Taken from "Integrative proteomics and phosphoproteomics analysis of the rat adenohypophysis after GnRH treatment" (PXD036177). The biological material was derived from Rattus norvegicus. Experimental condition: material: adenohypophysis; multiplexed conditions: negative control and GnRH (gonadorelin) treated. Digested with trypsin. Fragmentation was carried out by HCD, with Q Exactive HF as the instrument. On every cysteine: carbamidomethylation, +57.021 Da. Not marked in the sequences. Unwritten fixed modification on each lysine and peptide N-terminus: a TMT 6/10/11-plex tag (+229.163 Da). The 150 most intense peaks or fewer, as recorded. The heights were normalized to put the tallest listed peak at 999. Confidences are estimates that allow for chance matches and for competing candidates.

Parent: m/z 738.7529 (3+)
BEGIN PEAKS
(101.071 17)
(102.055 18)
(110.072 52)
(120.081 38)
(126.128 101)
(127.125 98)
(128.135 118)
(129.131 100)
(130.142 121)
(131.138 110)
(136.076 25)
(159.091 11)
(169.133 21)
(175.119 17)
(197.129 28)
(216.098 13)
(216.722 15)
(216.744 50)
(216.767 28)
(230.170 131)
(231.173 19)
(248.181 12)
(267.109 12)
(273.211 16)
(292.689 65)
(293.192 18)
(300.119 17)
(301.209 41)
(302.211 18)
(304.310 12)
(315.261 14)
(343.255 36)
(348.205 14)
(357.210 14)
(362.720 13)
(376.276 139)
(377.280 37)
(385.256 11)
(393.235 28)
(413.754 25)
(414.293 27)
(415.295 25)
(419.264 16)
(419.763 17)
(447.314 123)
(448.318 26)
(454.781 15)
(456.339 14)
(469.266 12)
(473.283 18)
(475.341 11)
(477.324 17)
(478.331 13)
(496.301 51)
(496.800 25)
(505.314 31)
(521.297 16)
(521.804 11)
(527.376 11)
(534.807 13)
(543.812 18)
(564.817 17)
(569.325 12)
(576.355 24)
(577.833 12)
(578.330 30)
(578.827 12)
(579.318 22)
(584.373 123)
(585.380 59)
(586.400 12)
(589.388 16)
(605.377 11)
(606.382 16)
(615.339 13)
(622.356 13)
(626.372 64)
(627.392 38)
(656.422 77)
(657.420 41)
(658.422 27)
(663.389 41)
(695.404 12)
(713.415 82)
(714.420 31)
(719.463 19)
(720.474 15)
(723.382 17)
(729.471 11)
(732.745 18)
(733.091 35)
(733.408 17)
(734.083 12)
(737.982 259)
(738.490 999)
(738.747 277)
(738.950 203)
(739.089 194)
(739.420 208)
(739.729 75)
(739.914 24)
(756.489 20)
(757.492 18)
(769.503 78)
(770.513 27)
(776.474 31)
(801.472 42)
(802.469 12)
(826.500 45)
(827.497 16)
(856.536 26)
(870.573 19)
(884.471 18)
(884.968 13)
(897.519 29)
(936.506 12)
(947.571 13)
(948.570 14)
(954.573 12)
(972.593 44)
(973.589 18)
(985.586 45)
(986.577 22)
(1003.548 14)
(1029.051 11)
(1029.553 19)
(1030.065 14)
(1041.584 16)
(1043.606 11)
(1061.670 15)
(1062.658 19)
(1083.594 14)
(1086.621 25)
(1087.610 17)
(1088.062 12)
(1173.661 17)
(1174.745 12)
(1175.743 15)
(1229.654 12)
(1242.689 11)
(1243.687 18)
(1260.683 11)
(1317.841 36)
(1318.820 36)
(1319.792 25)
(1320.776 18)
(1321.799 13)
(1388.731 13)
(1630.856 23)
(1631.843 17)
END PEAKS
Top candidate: LLEAISETSSQLEHAK
Match probability: 99%
PTMs: only the fixed ones; Calculated mass: 2213.2309 Da; Precursor mass error: +2.7 ppm; Matched intensity: 42%; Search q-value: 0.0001; Source protein: A-kinase anchoring protein 9 (Akap9, A0A0G2K548); Protein's organism: Rattus norvegicus; Observed mass: 2213.237 Da
Fragment annotation: imm. Q 101.071, imm. E 102.055, imm. H 110.072, tag reporter 126.128, tag reporter 127.125, tag reporter 128.135, tag reporter 129.131, tag reporter 130.142, tag reporter 131.138, internal-SQ 216.098, intact tag 230.170, intact tag isotope 231.173, internal-EH 267.109, y3++ 292.689, y3++ isotope 293.192, a1 315.261, b1 343.255, y4-H2O++ 348.205, y4++ 357.210, y1 376.276, y1 isotope 377.280, y5++ 413.754, y2 447.314, y2 isotope 448.318, b2 456.339, y6-NH3++ 469.266, y7++ 521.297, y7++ isotope 521.804, y8++ 564.817, y3 584.373, y3 isotope 585.380, y9++ 615.339, b4 656.422, b4 isotope 657.420, b4 2nd isotope 658.422, y4-H2O 695.404, y4 713.415, y4 isotope 714.420, y11++ 723.382, p-H2O+++ 732.745, p+++ 738.747, b5 769.503, b5 isotope 770.513, y5 826.500, y5 isotope 827.497, b6 856.536, b14++ 884.471, b14++ isotope 884.968, y15++ 936.506, y6 954.573, b7 985.586, y7 1041.584, b8 1086.621, b9 1173.661, y9 1229.654, b10-H2O 1242.689, b10 1260.683, b11 1388.731, b13 1630.856
Likely also present: IHFPLATYAPVISAEK (3+), giving y3 576.355, y4 663.389, y5 776.474, y7 972.593